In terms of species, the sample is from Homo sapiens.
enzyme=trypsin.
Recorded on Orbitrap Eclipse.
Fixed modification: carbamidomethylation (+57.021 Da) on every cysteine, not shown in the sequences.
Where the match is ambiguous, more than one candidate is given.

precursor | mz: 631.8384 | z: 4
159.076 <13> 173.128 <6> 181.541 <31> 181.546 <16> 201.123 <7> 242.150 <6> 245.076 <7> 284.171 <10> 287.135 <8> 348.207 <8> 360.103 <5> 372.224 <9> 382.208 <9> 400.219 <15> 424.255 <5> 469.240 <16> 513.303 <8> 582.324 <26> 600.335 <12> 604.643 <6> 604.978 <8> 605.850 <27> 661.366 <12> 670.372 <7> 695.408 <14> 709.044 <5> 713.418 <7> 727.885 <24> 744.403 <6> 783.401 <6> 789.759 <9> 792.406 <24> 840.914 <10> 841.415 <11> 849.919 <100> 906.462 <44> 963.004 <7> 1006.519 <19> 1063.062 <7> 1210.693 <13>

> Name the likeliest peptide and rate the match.
SAAGIISLLDEDEPQLKEFALHK
Estimated probability: 99%

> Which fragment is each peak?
[(159.076, "b2"), (173.128, "int IS-CO"), (201.123, "int IS"), (242.150, "int QL"), (245.076, "int DE"), (284.171, "y2"), (287.135, "b4"), (360.103, "int DED"), (372.224, "a5"), (382.208, "b5-H2O"), (400.219, "b5"), (513.303, "b6"), (582.324, "b7-H2O"), (600.335, "b7"), (604.643, "y15³⁺"), (604.978, "y15³⁺ iso1"), (605.850, "y10²⁺"), (661.366, "y11-H2O²⁺"), (670.372, "y11²⁺"), (695.408, "b8-H2O"), (709.044, "y18³⁺"), (713.418, "b8"), (727.885, "y12²⁺"), (744.403, "y6"), (783.401, "y13-H2O²⁺"), (792.406, "y13²⁺"), (840.914, "y14-H2O²⁺"), (841.415, "y14-H2O²⁺ iso1"), (849.919, "y14²⁺"), (906.462, "y15²⁺"), (963.004, "y16²⁺"), (1006.519, "y17²⁺"), (1063.062, "y18²⁺"), (1210.693, "y10")]

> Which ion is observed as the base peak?
The ion y14²⁺ gives the peak at m/z 849.919; it corresponds to the last 14 residues (DEDEPQLKEFALHK), charge 2+.

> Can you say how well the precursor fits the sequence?
The calculated m/z comes out at 631.8378, for an error of +1.0 ppm.

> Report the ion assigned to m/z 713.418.
The identity of the m/z 713.418 peak is b8: the first 8 residues (SAAGIISL), charge 1+.

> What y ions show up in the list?
y2, y6, y10, y11, y12, y13, y14, y15, y16, y17 and y18.